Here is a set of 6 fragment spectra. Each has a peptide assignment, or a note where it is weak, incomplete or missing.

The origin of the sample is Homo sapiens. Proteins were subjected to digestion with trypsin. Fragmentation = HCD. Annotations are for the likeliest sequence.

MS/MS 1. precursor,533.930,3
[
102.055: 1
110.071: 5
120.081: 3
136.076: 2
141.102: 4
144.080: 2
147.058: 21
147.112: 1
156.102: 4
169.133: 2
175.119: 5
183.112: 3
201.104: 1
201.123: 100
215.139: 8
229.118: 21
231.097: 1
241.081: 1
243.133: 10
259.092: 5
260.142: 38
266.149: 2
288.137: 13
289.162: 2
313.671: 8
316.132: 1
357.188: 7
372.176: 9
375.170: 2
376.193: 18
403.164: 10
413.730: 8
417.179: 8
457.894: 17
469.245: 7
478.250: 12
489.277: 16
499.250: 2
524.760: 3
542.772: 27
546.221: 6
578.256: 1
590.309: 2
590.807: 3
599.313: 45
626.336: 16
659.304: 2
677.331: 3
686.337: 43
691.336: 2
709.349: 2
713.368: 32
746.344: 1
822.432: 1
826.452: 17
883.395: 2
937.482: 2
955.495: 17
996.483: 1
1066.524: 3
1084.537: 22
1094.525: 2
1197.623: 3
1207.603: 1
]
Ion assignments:
m/z 102.055: imm E
m/z 110.071: imm H
m/z 175.119: y1
m/z 183.112: int LS-H2O
m/z 201.123: int LS
m/z 215.139: int LE-CO
m/z 231.097: int EE-CO
m/z 241.081: int EE-H2O
m/z 243.133: int LE
m/z 259.092: int EE
m/z 289.162: y2
m/z 313.671: y5²⁺
m/z 357.188: y6²⁺
m/z 372.176: int LEE
m/z 375.170: a3
m/z 376.193: y3
m/z 403.164: b3
m/z 413.730: y7²⁺
m/z 469.245: y8-H2O²⁺
m/z 478.250: y8²⁺
m/z 489.277: y4
m/z 542.772: y9²⁺
m/z 590.309: y10-H2O²⁺
m/z 599.313: y10²⁺
m/z 626.336: y5
m/z 713.368: y6
m/z 826.452: y7
m/z 937.482: y8-H2O
m/z 955.495: y8
m/z 1066.524: y9-H2O
m/z 1084.537: y9
m/z 1197.623: y10
Best match: (carb)-DIMLEELSHLSNR
Assignment confidence: almost certain
Alternative assignments: n/a
Modified residues: carbamylation on the N-terminus; Calculated monoisotopic mass: 1598.7723 Da; Share of listed intensity explained: 66%; Precursor neutral mass: 1598.768 Da

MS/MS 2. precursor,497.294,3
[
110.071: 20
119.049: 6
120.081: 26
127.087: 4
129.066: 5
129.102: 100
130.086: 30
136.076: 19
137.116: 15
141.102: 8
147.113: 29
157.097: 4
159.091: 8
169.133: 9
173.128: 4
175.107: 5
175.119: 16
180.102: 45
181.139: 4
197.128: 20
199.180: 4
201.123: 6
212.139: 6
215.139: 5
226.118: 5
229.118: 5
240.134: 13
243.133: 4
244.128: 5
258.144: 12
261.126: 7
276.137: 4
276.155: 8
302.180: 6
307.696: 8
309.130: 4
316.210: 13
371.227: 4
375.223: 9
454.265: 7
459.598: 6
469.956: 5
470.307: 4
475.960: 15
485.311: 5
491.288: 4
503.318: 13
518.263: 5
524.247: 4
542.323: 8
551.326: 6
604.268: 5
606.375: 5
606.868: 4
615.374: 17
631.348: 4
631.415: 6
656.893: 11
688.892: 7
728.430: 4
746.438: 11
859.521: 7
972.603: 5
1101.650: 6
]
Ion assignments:
m/z 129.102: y1-H2O
m/z 130.086: y1-NH3
m/z 147.113: y1
m/z 197.128: b2-CH4SO
m/z 258.144: y2-H2O
m/z 261.126: b2
m/z 276.155: y2
m/z 307.696: y5-NH3²⁺
m/z 316.210: y5²⁺
m/z 371.227: int KEI
m/z 375.223: y3
m/z 454.265: b4-CH4SO
m/z 459.598: y11³⁺
m/z 475.960: p-CH4SO³⁺
m/z 485.311: y4-H2O
m/z 491.288: p-H2O³⁺
m/z 503.318: y4
m/z 518.263: b4
m/z 542.323: y9-H2O²⁺
m/z 551.326: y9²⁺
m/z 606.375: y10-H2O²⁺
m/z 606.868: y10-NH3²⁺
m/z 615.374: y10²⁺
m/z 631.348: b5
m/z 631.415: y5
m/z 656.893: y11-CH4SO²⁺
m/z 688.892: y11²⁺
m/z 728.430: y6-H2O
m/z 746.438: y6
m/z 859.521: y7
m/z 972.603: y8
m/z 1101.650: y9
Best match: LM(ox)KEILDKKVEK
Assignment confidence: almost certain
Alternative assignments: n/a
Modified residues: oxidation on M2; Calculated monoisotopic mass: 1488.8586 Da; Share of listed intensity explained: 58%; Precursor neutral mass: 1488.860 Da

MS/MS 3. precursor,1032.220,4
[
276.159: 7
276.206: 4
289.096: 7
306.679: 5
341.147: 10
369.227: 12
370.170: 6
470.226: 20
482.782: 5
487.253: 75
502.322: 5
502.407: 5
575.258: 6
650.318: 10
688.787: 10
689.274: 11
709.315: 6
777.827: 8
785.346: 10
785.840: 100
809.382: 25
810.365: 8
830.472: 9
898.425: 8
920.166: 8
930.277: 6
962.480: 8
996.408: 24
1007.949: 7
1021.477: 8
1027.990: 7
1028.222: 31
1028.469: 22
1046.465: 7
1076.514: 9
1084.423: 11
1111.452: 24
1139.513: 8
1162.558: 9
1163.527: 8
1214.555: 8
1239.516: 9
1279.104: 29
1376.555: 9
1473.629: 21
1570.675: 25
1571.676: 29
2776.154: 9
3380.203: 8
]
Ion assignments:
m/z 276.159: y2
m/z 341.147: int PNE
m/z 370.170: b4
m/z 470.226: y4-NH3
m/z 487.253: y4
m/z 575.258: int PPHQN(deam)
m/z 650.318: y5
m/z 688.787: y11²⁺
m/z 785.840: y13²⁺
m/z 809.382: b8
m/z 810.365: y6
m/z 898.425: b16²⁺
m/z 962.480: b17²⁺
m/z 996.408: y8
m/z 1076.514: b19²⁺
m/z 1111.452: y9
m/z 1239.516: y10
m/z 1376.555: y11
m/z 1473.629: y12
m/z 1570.675: y13
m/z 1571.676: y13+i
Best match: TPNGPNIDKKEEDLEDKNNFGAEPPHQN(deam)GEC(cam)YPNEK
Assignment confidence: highly likely
Alternative assignments: n/a
Modified residues: deamidation on N28 and carbamidomethylation on C31; Calculated monoisotopic mass: 4124.8294 Da; Share of listed intensity explained: 62%; Precursor neutral mass: 4124.851 Da

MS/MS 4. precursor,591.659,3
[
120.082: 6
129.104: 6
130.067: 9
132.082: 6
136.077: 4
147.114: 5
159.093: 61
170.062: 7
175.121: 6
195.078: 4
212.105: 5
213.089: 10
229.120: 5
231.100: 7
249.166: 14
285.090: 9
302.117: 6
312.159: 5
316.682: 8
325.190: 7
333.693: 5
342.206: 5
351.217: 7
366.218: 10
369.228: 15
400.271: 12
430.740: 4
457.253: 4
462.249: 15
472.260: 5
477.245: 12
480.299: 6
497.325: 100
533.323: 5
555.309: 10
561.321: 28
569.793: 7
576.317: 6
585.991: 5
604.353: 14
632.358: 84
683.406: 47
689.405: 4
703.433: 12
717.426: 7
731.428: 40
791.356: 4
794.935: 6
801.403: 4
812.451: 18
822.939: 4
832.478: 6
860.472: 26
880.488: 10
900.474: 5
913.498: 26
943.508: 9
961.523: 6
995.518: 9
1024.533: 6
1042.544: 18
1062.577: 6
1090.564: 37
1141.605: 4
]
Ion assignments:
m/z 120.082: imm F
m/z 129.104: y1-H2O
m/z 147.114: y1
m/z 159.093: imm W
m/z 213.089: int ET-H2O
m/z 229.120: int VE
m/z 231.100: int ET
m/z 249.166: y4²⁺
m/z 316.682: b6²⁺
m/z 333.693: y5-NH3²⁺
m/z 342.206: y5²⁺
m/z 351.217: int PPR
m/z 366.218: b7²⁺
m/z 400.271: y3
m/z 430.740: b8²⁺
m/z 457.253: y7²⁺
m/z 462.249: b4
m/z 472.260: b9-H2O²⁺
m/z 480.299: y4-NH3
m/z 497.325: y4
m/z 533.323: a5
m/z 561.321: b5
m/z 632.358: b6
m/z 683.406: y5
m/z 703.433: a7
m/z 731.428: b7
m/z 812.451: y6
m/z 832.478: a8
m/z 860.472: b8
m/z 913.498: y7
m/z 943.508: b9-H2O
m/z 961.523: b9
m/z 1024.533: y8-H2O
m/z 1042.544: y8
m/z 1090.564: b10
m/z 1141.605: y9
Best match: RASFVAVETEWPPRK
Assignment confidence: almost certain
Alternative assignments: n/a
Modified residues: none; Calculated monoisotopic mass: 1771.9370 Da; Share of listed intensity explained: 77%; Precursor neutral mass: 1771.955 Da

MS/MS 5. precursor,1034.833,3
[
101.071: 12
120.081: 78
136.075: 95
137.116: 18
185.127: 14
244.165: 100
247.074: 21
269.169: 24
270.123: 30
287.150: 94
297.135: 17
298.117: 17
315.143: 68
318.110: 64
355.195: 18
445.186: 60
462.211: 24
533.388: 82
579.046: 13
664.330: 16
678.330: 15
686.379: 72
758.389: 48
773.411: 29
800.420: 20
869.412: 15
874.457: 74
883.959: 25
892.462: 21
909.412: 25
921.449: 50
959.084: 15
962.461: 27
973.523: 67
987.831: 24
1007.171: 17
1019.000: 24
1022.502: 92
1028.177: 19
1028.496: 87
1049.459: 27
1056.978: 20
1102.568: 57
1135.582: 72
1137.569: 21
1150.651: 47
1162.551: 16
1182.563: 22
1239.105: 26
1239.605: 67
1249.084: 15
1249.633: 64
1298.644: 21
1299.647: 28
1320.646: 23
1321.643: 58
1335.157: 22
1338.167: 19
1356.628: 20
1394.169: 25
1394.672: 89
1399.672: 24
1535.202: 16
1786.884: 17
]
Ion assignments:
m/z 101.071: a1
m/z 120.081: imm F
m/z 136.075: imm Y
m/z 244.165: y2
m/z 287.150: a2
m/z 297.135: b2-H2O
m/z 298.117: b2-NH3
m/z 315.143: b2
m/z 355.195: y3-NH3
m/z 445.186: b3-NH3
m/z 462.211: b3
m/z 678.330: b11-H2O²⁺
m/z 686.379: y7
m/z 773.411: y8
m/z 874.457: y9
m/z 973.523: y10
m/z 1028.496: p-H2O³⁺
m/z 1049.459: b8-NH3
m/z 1102.568: y11
m/z 1162.551: b9-NH3
m/z 1182.563: y23²⁺
m/z 1239.105: y24²⁺
m/z 1239.605: y24²⁺+i
m/z 1249.633: y12
m/z 1320.646: y25²⁺
m/z 1356.628: b11-NH3
m/z 1394.169: y26²⁺
m/z 1394.672: y26²⁺+i
Best match: QWFYLDNVIGHSYGTAFEVTSGGSLQPK isolated at M+1
Assignment confidence: more likely than not
Alternative assignments: QWFYLDN(deam)VIGHSYGTAFEVTSGGSLQPK [less likely]
Precursor neutral mass: 3101.477 Da (M+1 peak)

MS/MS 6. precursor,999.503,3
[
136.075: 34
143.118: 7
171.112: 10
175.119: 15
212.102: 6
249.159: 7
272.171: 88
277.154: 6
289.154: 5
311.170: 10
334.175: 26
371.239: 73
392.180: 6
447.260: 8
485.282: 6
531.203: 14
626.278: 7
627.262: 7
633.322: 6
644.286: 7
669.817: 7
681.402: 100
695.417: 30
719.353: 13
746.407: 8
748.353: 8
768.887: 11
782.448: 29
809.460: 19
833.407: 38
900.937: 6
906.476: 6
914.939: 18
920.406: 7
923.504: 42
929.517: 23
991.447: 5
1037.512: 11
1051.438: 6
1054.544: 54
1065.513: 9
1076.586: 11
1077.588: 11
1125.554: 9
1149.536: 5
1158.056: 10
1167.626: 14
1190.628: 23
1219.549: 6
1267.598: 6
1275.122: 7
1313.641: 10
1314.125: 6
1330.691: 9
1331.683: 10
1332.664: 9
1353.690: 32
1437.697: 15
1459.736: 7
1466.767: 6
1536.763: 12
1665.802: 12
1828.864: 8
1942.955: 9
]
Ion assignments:
m/z 136.075: imm Y
m/z 143.118: a2
m/z 171.112: b2
m/z 175.119: y1
m/z 212.102: int PN
m/z 249.159: int YL-CO
m/z 272.171: y2
m/z 277.154: int YL
m/z 311.170: int PNV
m/z 334.175: b3
m/z 371.239: y3
m/z 392.180: int VEY
m/z 447.260: b4
m/z 633.322: b6
m/z 669.817: b12²⁺
m/z 681.402: y6
m/z 719.353: b13²⁺
m/z 746.407: b7
m/z 768.887: b14²⁺
m/z 809.460: y7
m/z 833.407: b15²⁺
m/z 906.476: y8-NH3
m/z 914.939: b16²⁺
m/z 923.504: y8
m/z 1037.512: y9-NH3
m/z 1054.544: y9
m/z 1125.554: y19²⁺
m/z 1149.536: b20-NH3²⁺
m/z 1158.056: b20²⁺
m/z 1167.626: y10
m/z 1275.122: y22²⁺
m/z 1330.691: y11
m/z 1331.683: y11+i
m/z 1437.697: b13
m/z 1459.736: y12
m/z 1536.763: b14
m/z 1665.802: b15
m/z 1828.864: b16
Best match: AVYLGELPHDQDVVEYIMNQPNVVPR isolated at M+1
Assignment confidence: highly likely
Alternative assignments: n/a
Modified residues: none; Calculated monoisotopic mass: 2994.4909 Da; Share of listed intensity explained: 72%; Precursor neutral mass: 2995.487 Da (M+1 peak)